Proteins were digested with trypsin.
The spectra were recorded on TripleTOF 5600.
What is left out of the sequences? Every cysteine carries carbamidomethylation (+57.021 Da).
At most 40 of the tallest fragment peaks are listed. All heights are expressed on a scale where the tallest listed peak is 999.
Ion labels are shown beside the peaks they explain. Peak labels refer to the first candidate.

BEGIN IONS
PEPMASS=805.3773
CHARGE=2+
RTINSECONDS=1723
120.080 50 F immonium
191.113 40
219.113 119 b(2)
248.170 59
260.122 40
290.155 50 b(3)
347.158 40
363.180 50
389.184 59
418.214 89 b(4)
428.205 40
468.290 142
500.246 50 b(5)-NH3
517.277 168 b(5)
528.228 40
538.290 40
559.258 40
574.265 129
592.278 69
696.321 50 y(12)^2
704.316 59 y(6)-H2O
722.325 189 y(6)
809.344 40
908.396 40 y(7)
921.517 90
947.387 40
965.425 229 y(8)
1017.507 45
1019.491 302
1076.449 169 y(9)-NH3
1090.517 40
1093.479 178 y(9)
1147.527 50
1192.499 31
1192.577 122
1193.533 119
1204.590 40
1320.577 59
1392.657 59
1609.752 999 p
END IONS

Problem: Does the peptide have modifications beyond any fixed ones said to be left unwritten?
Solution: No, nothing to report.

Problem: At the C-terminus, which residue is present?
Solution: The residue is lysine (K).

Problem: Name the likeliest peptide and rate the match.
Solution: AFAQVQGWETEDTK [0.99]

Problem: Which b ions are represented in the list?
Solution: b2, b3, b4 and b5.

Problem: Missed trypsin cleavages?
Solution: Missed sites: 0.

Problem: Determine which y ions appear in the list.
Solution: y6, y7, y8, y9 and y12.

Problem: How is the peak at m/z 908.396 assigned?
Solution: m/z 908.396 is y(7): the last 7 residues (WETEDTK), charge 1+.